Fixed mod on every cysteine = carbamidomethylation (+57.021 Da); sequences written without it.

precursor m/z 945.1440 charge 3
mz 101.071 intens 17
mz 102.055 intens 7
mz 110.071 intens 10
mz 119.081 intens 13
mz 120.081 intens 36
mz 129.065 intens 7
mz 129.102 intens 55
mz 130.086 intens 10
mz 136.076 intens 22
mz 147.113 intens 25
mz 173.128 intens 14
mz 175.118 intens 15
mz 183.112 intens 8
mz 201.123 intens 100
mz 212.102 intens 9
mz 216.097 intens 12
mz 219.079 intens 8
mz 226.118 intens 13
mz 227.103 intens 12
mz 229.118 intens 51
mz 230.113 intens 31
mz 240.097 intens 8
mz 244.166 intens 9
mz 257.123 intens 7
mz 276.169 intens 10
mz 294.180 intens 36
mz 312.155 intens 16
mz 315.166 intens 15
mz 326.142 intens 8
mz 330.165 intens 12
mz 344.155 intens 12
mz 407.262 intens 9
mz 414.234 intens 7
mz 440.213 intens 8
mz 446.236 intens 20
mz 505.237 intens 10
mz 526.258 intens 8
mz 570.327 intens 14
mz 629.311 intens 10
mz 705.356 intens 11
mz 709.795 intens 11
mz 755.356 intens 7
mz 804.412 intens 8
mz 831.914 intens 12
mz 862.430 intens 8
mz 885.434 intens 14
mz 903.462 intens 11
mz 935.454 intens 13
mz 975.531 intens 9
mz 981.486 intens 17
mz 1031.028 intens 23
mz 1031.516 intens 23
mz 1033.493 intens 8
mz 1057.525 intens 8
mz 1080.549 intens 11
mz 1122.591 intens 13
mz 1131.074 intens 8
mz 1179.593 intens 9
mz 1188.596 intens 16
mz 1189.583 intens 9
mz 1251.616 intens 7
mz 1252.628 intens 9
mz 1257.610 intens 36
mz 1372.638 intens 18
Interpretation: DLTQNTVVSINFKDPQFAEDYIFK isolated at M+1, uncertain; DLTQN(deam)TVVSINFKDPQFAEDYIFK, outside chance
Species: Homo sapiens | Observed mass: 2832.410 Da (M+1 peak)
Peak annotations, taking the likeliest candidate: y1 = 147.11, y2 = 294.18, y3 = 407.26, y4 = 570.33, y7 = 885.43, y10 = 1257.61, y10²⁺ = 629.31, y11 = 1372.64, y16²⁺ = 981.49, y18²⁺ = 1080.55, y19²⁺ = 1131.07, b2 = 229.12, b3 = 330.17, y1-H2O = 129.10, y1-NH3 = 130.09, y2-H2O = 276.17, y20-NH3²⁺ = 1179.59, b3-H2O = 312.16, b4-H2O = 440.21, b7-NH3 = 755.36, a2 = 201.12, int(TQ-H2O) = 212.10, int(NT) = 216.10, int(PQ) = 226.12, int(TQ) = 230.11, int(NTV) = 315.17, int(TQN-H2O) = 326.14, int(TQN) = 344.16, int(NTVV) = 414.23, int(NFKD) = 505.24, immonium Q = 101.07, immonium E = 102.06, immonium F = 120.08, immonium Y = 136.08

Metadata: The sample was sourced from Homo sapiens. Conditions of this sample: strain: primary erythroid progenitor (CFU-E) cells; material: whole cell lysate; clinical group: healthy donor; treatment: unstimulated, growth factor deprived; method: label-free LC-MS/MS, Q Exactive. Protease for the digest: trypsin. Precursor fragmentation: HCD.